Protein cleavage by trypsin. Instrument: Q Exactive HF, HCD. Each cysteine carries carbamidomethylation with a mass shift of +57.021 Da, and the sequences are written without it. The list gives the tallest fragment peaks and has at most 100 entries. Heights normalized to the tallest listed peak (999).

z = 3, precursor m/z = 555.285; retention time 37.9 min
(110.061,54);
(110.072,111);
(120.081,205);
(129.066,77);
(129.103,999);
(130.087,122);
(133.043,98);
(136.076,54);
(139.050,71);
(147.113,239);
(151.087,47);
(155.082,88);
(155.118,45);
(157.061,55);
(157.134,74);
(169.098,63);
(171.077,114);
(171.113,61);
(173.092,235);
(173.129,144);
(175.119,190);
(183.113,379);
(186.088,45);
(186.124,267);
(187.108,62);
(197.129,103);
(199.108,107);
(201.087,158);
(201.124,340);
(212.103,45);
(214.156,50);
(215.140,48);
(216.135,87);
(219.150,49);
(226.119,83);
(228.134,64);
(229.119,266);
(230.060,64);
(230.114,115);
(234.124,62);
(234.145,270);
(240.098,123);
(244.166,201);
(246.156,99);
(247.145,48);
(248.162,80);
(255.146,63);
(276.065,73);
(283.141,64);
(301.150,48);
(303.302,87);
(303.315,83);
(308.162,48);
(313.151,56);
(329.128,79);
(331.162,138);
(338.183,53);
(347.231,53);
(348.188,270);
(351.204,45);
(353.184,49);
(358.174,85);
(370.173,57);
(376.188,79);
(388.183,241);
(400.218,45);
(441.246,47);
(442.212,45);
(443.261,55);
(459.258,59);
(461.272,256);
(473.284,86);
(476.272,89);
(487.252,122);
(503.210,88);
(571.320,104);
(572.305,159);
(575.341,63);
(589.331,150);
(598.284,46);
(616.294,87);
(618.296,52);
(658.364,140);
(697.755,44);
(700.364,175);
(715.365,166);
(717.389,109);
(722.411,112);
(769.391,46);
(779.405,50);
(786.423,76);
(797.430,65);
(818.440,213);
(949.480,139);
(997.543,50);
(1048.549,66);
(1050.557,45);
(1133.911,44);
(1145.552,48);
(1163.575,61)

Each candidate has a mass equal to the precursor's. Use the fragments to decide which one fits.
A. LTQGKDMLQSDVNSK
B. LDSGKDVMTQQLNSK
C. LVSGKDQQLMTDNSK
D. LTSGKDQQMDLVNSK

B (LDSGKDVMTQQLNSK). Match counts for b and y ions: 5 for A, 13 for B, 3 for C and 5 for D.

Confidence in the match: 99%
Ions assigned: 129.103 y1-H2O; 201.124 a2; 234.145 y2; 348.188 y3; 229.119 b2; 461.272 y4; 388.183 int DSGK; 147.113 y1; 818.440 y7; 700.364 y6-NH3; 715.365 b7; 572.305 y5-NH3; 589.331 y5; 949.480 y8; 331.162 y3-NH3; 130.087 y1-NH3; 717.389 y6; 571.320 y5-H2O; 216.135 y2-H2O; 616.294 b6; 358.174 int TQQ; 1048.549 y9; 1163.575 y10; 443.261 y4-H2O; 301.150 int GKD; 598.284 b6-H2O; 400.218 int GKDV